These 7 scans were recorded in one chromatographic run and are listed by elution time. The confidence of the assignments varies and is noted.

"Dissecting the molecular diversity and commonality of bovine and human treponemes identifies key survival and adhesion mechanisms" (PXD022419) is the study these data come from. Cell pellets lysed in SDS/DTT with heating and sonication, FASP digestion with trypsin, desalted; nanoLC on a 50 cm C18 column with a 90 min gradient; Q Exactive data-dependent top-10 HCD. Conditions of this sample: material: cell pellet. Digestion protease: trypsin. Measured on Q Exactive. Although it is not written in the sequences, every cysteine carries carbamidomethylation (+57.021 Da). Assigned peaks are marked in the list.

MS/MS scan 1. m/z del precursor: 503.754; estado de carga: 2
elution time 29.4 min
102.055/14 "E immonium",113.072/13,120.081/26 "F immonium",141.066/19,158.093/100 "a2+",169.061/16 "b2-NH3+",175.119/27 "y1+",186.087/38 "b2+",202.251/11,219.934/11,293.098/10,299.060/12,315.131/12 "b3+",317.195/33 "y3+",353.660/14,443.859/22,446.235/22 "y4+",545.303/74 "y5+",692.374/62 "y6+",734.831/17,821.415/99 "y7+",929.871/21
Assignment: NAEFVEAAR - confident
Calculated mass: 1005.4880 Da
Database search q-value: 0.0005
Order not fixed by the main ion series: N1-A2

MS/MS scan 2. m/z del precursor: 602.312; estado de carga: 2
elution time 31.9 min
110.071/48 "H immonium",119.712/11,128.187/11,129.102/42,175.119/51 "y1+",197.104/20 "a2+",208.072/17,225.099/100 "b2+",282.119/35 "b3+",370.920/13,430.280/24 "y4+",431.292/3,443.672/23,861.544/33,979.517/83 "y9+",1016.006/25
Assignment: SHGITYDAALR - probable
Calculated mass: 1202.6044 Da
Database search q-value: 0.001
Order not fixed by the main ion series: S1-H2, I4-D7, A8-L10

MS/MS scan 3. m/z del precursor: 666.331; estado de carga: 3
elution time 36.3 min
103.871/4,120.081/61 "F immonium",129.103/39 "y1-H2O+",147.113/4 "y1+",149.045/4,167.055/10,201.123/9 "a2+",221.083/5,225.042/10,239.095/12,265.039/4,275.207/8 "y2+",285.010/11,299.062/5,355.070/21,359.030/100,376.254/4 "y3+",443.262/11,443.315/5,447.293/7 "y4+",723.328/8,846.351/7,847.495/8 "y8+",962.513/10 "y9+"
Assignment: EVKDEGTFEDATDIATKK - probable
Calculated mass: 1995.9637 Da
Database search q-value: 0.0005
Order not fixed by the main ion series: E1-E9, A11-I14

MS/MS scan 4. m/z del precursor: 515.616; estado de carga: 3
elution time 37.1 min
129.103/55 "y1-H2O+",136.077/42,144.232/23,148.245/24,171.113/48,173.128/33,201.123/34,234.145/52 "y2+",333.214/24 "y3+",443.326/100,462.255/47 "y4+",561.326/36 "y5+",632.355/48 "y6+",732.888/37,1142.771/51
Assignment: NKQSIDNLAVEVSK - probable
Calculated mass: 1543.8206 Da
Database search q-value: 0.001
Order not fixed by the main ion series: N1-L8, S13-K14

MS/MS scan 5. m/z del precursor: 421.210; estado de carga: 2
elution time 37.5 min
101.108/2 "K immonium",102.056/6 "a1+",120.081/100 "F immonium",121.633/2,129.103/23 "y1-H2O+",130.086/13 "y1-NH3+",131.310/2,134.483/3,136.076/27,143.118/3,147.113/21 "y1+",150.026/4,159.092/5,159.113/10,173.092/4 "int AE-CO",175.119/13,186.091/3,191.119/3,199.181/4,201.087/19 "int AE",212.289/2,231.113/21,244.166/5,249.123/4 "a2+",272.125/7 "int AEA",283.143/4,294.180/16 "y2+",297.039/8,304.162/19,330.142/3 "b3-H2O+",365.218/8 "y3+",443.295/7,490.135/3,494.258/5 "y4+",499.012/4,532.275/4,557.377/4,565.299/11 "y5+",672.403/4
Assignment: EFAEAFK - confident
Calculated mass: 840.4018 Da
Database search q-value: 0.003
Order not fixed by the main ion series: E1-F2

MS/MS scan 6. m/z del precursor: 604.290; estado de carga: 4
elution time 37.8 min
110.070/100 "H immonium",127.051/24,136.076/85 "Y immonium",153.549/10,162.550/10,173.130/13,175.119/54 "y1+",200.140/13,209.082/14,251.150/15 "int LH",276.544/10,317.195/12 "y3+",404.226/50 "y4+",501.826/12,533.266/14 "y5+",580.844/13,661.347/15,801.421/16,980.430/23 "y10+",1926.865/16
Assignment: GDYALHTNINVVHSSDSAESAAR - possible

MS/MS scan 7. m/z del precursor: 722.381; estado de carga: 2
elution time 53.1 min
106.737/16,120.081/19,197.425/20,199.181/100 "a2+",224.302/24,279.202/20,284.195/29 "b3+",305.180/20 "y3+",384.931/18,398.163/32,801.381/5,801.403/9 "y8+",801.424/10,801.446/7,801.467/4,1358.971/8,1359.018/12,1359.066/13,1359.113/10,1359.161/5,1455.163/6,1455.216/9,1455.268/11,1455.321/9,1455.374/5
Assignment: IIGMLDPDNAVTGK - possible